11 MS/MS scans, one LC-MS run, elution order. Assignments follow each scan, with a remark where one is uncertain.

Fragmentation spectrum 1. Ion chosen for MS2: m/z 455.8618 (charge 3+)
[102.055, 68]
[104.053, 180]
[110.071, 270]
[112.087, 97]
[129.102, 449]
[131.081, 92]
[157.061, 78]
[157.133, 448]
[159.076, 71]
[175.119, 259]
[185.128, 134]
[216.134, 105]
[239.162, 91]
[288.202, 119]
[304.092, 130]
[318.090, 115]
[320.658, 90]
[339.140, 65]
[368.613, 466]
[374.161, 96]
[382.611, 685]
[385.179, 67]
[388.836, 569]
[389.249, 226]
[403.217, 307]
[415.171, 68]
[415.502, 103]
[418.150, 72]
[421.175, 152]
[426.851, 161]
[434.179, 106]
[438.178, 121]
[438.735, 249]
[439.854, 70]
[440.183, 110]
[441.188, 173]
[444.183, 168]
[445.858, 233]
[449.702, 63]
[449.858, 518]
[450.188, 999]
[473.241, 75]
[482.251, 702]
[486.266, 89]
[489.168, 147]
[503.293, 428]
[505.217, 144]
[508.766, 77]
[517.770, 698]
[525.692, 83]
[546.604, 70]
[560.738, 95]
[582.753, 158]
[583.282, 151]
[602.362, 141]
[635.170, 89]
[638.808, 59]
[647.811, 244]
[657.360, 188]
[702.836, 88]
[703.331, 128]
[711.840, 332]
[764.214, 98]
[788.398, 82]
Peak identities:
- y1 +R, 175.119
- y2 +L, 288.202
- y3 +T, 389.249
- y4 +N, 503.293
- y5 +V, 602.362
- y7++ +E(+37.95)E, 449.702
- y9++ +HE, 582.753
- y9+++, 388.836
- y10+++ +N, 426.851
- b3 +SNH, 339.140
- b5 +EE(+37.95), 635.170
- b5++, 318.090
- b6 +E, 764.214
- b6++, 382.611
- b8++ +VN, 489.168
- y4-NH3, 486.266
- y7-NH3++, 441.188
- y8-H2O++, 505.217
- parent-H2O+++, 449.858
- parent-NH3+++, 450.188
- imm(E), 102.055
- imm(H), 110.071
- imm(R-NH3), 112.087
Possible sequences: {"SNHEEEVNTLR + a calcium ion in place of two protons (+37.947 Da) (site open)": "90%"}

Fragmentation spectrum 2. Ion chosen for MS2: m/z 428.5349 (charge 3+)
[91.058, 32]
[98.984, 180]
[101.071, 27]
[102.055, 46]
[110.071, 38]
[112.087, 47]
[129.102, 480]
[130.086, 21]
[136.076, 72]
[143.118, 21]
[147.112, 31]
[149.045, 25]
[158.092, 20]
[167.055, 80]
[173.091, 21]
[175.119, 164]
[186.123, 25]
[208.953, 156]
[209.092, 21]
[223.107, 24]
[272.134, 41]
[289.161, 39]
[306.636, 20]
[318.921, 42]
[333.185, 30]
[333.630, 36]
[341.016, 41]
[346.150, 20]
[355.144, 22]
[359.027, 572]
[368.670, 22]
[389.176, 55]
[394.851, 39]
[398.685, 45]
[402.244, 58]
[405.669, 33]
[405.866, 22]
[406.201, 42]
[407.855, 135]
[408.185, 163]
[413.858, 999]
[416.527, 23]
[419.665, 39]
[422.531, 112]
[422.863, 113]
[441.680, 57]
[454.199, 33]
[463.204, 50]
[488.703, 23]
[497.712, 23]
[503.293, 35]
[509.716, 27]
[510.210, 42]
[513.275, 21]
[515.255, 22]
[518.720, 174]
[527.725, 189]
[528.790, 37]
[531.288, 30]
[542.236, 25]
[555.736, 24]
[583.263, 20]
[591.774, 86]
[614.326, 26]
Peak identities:
- y1 +R, 175.119
- y2 +N, 289.161
- y3 +L, 402.244
- y4 +E, 531.288
- y7++ +E(+37.95)IN, 463.204
- y8++ +E, 527.725
- y9++ +K, 591.774
- y9+++, 394.851
- b7++, 441.680
- y1-NH3, 158.092
- y2-NH3, 272.134
- y4-H2O, 513.275
- y7-H2O++, 454.199
- y8-H2O++, 518.720
- y9-NH3++, 583.263
- parent-H2O+++, 422.531
- parent-NH3+++, 422.863
- imm(E), 102.055
- imm(R-NH3), 112.087
Possible sequences: {"TKEEINELNR with a calcium ion in place of two protons (+37.947 Da); the site is not settled": "90%"}

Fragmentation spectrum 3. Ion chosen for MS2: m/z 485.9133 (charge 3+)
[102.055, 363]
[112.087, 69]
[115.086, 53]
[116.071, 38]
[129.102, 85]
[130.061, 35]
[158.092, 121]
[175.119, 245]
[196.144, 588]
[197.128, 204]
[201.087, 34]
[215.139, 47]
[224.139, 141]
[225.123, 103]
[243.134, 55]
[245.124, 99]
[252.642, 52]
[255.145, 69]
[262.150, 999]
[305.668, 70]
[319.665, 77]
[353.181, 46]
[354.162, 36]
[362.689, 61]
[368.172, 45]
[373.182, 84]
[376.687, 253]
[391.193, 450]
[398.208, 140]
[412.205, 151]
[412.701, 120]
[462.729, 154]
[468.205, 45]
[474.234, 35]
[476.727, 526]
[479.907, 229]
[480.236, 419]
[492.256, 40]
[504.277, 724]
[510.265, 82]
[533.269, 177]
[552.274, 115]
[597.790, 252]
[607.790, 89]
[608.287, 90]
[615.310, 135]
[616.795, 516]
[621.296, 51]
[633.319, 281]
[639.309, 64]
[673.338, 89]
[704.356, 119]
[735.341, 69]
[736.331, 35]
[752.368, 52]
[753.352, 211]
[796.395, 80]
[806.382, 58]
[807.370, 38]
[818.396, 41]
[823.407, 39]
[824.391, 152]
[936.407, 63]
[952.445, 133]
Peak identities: no assignments
Possible sequences: unassigned

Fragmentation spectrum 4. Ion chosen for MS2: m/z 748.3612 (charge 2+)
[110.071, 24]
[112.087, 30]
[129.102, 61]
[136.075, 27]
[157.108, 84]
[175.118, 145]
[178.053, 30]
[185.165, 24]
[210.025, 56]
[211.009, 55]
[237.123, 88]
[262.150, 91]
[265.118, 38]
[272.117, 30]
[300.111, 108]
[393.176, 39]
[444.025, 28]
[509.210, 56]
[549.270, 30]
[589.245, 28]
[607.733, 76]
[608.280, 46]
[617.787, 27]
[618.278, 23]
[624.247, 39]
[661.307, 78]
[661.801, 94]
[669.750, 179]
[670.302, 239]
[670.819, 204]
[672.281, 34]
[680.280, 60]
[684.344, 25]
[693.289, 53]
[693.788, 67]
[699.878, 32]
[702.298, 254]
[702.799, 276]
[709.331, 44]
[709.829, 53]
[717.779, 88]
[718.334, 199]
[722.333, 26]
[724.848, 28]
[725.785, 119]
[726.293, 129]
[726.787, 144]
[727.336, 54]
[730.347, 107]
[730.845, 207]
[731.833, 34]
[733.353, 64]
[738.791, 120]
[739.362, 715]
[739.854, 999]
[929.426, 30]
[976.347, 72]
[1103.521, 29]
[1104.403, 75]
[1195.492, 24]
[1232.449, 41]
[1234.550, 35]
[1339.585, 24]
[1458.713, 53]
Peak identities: no assignments
Possible sequences: not identified

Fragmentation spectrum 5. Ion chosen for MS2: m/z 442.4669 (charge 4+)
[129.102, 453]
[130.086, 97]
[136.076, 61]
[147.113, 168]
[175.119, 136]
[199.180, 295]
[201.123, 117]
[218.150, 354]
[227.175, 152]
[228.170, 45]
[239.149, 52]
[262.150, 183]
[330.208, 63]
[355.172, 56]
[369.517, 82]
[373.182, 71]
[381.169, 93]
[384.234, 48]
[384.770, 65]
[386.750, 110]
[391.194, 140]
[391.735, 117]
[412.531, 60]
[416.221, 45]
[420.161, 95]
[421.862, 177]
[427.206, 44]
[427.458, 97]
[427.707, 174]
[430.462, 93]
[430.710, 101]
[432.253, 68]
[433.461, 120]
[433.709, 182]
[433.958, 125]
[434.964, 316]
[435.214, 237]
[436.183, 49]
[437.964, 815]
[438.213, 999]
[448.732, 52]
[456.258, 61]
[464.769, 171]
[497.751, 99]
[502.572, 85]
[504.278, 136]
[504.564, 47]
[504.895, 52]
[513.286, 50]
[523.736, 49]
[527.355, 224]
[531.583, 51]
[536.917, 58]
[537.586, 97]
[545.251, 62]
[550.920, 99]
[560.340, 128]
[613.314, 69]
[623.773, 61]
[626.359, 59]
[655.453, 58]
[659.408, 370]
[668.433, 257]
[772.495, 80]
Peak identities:
- y1 +R, 175.119
- y2 +S, 262.150
- y3 +E, 391.194
- y4 +L, 504.278
- y9+++, 381.169
- y12+++ +QLE, 504.564
- b3 +VRQ, 384.234
- b5 +LE, 626.359
- b6++ +R, 391.735
- b7++ +E, 456.258
- b10+++ +NAE(+37.95), 421.862
- b12+++ +LE, 502.572
- b13+++ +S, 531.583
- y3-H2O, 373.182
- y7-NH3++, 420.161
- b2-NH3, 239.149
- b10-NH3++, 623.773
- parent-H2O++++, 437.964
- parent-NH3++++, 438.213
- y12+++ M+1, 504.895
Possible sequences: {"VRQLERENAELESR with a calcium ion in place of two protons (+37.947 Da) (unlocalised)": "90%"}

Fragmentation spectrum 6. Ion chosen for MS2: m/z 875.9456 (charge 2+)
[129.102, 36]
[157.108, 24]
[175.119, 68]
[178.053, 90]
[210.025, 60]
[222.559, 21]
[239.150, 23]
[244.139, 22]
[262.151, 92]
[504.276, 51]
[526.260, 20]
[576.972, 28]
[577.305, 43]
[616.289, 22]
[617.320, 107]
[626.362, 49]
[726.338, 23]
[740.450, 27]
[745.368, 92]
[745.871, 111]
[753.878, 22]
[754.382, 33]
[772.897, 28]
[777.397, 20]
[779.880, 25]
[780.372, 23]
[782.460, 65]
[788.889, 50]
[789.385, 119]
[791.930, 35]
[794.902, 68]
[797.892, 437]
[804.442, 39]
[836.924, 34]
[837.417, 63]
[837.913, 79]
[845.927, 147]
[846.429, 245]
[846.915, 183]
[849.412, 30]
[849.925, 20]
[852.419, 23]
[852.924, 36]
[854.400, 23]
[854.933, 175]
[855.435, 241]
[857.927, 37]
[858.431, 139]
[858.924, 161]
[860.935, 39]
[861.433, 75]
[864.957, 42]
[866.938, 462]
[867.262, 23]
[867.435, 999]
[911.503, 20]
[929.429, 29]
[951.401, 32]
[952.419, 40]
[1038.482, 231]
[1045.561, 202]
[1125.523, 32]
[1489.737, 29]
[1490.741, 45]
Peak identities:
- y1 +R, 175.119
- y2 +S, 262.151
- y4 +LE, 504.276
- y6 +AE(+21.98), 726.338
- y9 +REN, 1125.523
- b5, 626.362
- b6 +R, 782.460
- b7 +E, 911.503
- b12, 1489.737
- b12++, 745.368
- b13++ +S, 788.889
- y1-H2O, 157.108
- y2-H2O, 244.139
- b2-NH3, 239.150
- b13-H2O++, 779.880
- b13-NH3++, 780.372
- parent-H2O++, 866.938
- parent-NH3++, 867.435
- b12++ M+1, 745.871
- b12 M+1, 1490.741
Possible sequences: {"VRQLERENAELESR and a sodium ion in place of a proton (+21.982 Da), position not fixed by the fragments": "75%", "something unlisted": "25%"}

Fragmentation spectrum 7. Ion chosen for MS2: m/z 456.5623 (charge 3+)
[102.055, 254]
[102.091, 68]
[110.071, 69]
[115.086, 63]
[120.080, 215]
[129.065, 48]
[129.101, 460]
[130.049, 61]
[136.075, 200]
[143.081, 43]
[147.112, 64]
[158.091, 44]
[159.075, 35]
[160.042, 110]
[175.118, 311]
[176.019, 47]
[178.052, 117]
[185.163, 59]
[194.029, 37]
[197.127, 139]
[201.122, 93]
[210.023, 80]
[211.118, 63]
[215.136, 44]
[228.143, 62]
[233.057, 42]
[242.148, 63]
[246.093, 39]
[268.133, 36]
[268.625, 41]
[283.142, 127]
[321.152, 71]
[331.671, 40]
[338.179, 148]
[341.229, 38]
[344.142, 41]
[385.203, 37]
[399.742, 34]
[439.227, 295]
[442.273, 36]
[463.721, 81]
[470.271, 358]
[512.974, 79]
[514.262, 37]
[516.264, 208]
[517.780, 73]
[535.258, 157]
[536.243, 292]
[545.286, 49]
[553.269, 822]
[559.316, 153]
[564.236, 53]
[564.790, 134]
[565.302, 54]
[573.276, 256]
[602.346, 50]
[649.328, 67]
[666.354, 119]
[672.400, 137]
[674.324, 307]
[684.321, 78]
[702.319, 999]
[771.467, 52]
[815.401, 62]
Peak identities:
- y1 +R, 175.118
- y2 +Y, 338.179
- y3 +T, 439.227
- y4 +N, 553.269
- y5 +I, 666.354
- b2 +AR, 228.143
- b3 +L, 341.229
- b4 +E, 470.271
- b5 +C, 573.276
- b6 +E, 702.319
- b7 +I, 815.401
- y1-NH3, 158.091
- y2-NH3, 321.152
- y4-H2O, 535.258
- y4-NH3, 536.243
- y4-H2O++, 268.133
- y4-NH3++, 268.625
- y5-NH3, 649.328
- b2-NH3, 211.118
- a4, 442.273
- a5, 545.286
- a6, 674.324
- int EC, 233.057
- imm(E), 102.055
- imm(Y), 136.075
Possible sequences: {"ARLECEINTYR": "99%"}

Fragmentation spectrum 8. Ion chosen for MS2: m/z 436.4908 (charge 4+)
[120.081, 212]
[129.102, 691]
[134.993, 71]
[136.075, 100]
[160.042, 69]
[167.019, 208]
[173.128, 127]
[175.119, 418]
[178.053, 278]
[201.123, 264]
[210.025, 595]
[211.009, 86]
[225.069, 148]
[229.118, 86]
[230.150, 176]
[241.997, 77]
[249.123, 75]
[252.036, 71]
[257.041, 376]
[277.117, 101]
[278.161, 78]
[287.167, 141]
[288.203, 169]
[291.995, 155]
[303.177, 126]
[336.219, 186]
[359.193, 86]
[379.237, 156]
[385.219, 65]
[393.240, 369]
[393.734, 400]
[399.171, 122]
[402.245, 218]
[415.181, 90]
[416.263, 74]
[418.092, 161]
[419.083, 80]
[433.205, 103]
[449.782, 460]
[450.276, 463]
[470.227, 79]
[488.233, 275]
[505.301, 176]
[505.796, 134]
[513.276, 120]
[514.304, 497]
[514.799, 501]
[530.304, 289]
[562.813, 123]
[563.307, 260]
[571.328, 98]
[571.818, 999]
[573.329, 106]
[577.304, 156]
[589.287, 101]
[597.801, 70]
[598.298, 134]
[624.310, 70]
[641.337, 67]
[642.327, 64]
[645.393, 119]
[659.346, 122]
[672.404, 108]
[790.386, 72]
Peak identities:
- y1 +R, 175.119
- y2 +Q, 303.177
- y3 +I, 416.263
- y5++ +RV, 336.219
- y6++ +N, 393.240
- y7++ +L, 449.782
- y8++ +E, 514.304
- y9++ +N(+0.98), 571.818
- b2 +TK, 230.150
- b3 +E, 359.193
- b4 +E, 488.233
- y8-H2O++, 505.301
- y8-NH3++, 505.796
- y9-H2O++, 562.813
- y9-NH3++, 563.307
- b4-H2O, 470.227
- int ELNR, 513.276
Possible sequences: {"TKEEIN(+0.98)ELNRVIQR": "50%", "TKEEINELN(+0.98)RVIQR": "45%"}

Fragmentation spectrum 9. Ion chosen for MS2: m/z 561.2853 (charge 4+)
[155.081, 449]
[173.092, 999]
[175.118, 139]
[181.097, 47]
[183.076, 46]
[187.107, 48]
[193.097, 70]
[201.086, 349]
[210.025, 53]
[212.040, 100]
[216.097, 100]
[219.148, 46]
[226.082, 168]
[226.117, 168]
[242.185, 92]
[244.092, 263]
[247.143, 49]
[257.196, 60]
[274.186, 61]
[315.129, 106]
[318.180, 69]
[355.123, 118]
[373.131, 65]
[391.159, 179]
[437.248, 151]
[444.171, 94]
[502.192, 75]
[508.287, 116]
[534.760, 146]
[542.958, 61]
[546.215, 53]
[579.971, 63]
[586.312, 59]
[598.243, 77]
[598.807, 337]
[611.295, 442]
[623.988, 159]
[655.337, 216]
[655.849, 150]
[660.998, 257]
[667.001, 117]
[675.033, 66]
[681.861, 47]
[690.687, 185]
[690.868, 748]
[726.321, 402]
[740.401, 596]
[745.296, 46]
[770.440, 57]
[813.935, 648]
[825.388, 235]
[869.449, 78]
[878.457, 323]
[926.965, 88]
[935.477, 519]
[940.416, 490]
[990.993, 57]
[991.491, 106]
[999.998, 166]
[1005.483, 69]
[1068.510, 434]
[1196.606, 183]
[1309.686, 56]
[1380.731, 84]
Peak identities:
- y1 +R, 175.118
- y2 +V, 274.186
- y3 +Y, 437.248
- y4 +A, 508.287
- y5 +C, 611.295
- y6 +D, 726.321
- y7 +V, 825.388
- y8 +D, 940.416
- y9 +K, 1068.510
- y9++, 534.760
- y10 +K, 1196.606
- y10++, 598.807
- y11 +L, 1309.686
- y12 +A, 1380.731
- y12++, 690.868
- y13++ +V, 740.401
- y14++ +F, 813.935
- y14+++, 542.958
- y15++ +E, 878.457
- y16++ +N, 935.477
- y16+++, 623.988
- y17++ +E, 999.998
- y17+++, 667.001
- b2 +AT, 173.092
- y12-H2O++, 681.861
- y15-H2O++, 869.449
- y16-NH3++, 926.965
- y17-H2O++, 990.993
- y17-NH3++, 991.491
- b2-H2O, 155.081
- b3-H2O, 226.117
- b6-H2O, 598.243
- int AE-H2O, 183.076
- int AE, 201.086
- int EN-CO, 216.097
- int FV-CO, 219.148
- int EN-H2O, 226.082
- int LK, 242.185
- int EN, 244.092
- int FV, 247.143
- int KK, 257.196
- int AEN, 315.129
- int FVA, 318.180
- int NEF, 391.159
- int AENE, 444.171
Possible sequences: {"ATAENEFVALKKDVDCAYVR": "99%"}

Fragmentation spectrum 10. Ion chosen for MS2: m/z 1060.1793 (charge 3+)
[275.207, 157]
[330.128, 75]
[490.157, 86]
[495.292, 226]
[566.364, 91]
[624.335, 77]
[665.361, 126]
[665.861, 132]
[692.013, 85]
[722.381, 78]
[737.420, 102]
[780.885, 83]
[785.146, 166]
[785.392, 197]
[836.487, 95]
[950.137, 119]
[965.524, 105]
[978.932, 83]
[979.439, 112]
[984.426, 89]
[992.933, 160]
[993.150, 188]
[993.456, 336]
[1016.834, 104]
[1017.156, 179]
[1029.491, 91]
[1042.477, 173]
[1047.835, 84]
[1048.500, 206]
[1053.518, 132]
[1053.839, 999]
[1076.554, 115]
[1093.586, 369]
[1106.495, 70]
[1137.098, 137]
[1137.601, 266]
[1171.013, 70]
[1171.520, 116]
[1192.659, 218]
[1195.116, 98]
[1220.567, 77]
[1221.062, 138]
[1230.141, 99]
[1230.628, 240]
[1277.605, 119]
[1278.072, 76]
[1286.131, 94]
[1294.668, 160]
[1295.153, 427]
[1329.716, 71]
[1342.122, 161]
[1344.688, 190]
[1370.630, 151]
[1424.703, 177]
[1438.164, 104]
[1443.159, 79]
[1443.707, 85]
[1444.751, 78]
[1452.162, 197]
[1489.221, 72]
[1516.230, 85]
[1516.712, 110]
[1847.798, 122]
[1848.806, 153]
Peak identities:
- y2 +KK, 275.207
- y4 +GY, 495.292
- y5 +E, 624.335
- y6 +L, 737.420
- y7 +V, 836.487
- y8 +E, 965.524
- y9 +Q, 1093.586
- y10 +V, 1192.659
- y11 +H, 1329.716
- y11++, 665.361
- y12++ +N, 722.381
- y20++, 1137.098
- y22++ +AD, 1230.141
- y23++ +E, 1294.668
- b3 +EAE, 330.128
- b4 +C(+57.02), 490.157
- b17, 1847.798
- b18++ +H, 992.933
- b19++ +V, 1042.477
- b20++ +Q, 1106.495
- b21++ +E, 1171.013
- b22++ +V, 1220.567
- y9-NH3, 1076.554
- y23-NH3++, 1286.131
- b18-NH3++, 984.426
- b26-NH3++, 1443.159
- parent-H2O+++, 1053.518
- parent-NH3+++, 1053.839
- y11++ M+1, 665.861
- y20++ M+1, 1137.601
- b21++ M+1, 1171.520
- b22++ M+1, 1221.062
- b17 M+1, 1848.806
Possible sequences: {"EAEC(+57.02)VEADSGRLSSELNHVQEVLEGYKK via the M+2 peak": "90%", "EAEC(+57.02)VEADSGRLSSELN(+0.98)HVQEVLEGYKK via the M+1 peak": "10%"}

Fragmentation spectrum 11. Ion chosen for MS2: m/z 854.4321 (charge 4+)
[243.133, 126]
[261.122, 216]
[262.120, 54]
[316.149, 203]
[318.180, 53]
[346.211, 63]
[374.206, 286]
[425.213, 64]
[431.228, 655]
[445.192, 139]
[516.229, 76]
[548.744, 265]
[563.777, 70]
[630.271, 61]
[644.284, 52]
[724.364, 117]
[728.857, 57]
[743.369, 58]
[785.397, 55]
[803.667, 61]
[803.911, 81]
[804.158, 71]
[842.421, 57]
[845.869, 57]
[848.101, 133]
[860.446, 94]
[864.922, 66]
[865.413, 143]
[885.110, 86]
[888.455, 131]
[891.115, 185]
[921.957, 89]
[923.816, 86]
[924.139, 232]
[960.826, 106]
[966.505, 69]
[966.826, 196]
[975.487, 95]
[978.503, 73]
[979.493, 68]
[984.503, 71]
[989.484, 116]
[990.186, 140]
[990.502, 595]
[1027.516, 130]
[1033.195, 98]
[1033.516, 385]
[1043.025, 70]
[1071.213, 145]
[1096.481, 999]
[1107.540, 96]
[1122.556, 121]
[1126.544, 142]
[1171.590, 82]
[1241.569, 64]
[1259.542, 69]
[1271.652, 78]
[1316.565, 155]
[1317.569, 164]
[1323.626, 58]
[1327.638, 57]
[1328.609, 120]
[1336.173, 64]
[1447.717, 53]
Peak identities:
- y7, 860.446
- y8 +E, 989.484
- y9 +H, 1126.544
- y9++, 563.777
- y10 +N(+0.98), 1241.569
- y11 +S, 1328.609
- y12++ +K, 728.857
- y13++ +L, 785.397
- y14++ +C(+57.02), 865.413
- y15++ +I, 921.957
- y16++ +L, 978.503
- y17++ +E, 1043.025
- y18++ +E, 1107.540
- y19++ +K, 1171.590
- y21++ +SL, 1271.652
- y21+++, 848.101
- y22++ +E, 1336.173
- y22+++, 891.115
- y23+++ +V, 924.139
- y24+++ +Q, 966.826
- y25+++ +A, 990.502
- y26+++ +E, 1033.516
- y27+++ +L, 1071.213
- b3 +SDL, 316.149
- b4 +E, 445.192
- b5 +A, 516.229
- b6 +Q, 644.284
- b7 +V, 743.369
- b17++, 979.493
- y22-NH3++, 1327.638
- int LE, 243.133
Possible sequences: {"SDLEAQVESLKEELIC(+57.02)LKSN(+0.98)HEEEVNTLR via the M+1 peak": "90%"}

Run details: Organisms in this study: Homo sapiens and Mus musculus. For digestion, trypsin was used. Analysis was carried out on Q Exactive.